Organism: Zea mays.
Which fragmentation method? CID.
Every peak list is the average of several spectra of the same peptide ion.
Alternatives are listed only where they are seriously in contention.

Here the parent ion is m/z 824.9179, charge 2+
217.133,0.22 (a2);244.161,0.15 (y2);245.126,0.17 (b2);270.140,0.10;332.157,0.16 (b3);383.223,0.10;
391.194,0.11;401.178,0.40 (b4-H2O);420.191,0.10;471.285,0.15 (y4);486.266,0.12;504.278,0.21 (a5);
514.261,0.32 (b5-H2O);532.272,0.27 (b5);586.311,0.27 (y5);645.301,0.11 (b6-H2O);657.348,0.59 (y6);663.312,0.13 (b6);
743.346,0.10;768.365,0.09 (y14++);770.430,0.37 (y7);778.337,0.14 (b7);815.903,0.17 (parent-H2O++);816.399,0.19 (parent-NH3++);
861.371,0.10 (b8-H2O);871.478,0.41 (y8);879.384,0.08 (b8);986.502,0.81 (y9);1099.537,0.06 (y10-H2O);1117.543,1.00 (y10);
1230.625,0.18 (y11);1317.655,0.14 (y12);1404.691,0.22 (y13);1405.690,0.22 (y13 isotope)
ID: IMSSIMDTIADNLPK [99%]
Modified residues: none
Molecular formula: C70H121N17O24S2
Monoisotopic mass: 1647.8212 Da
Bonds covered: 12 of 14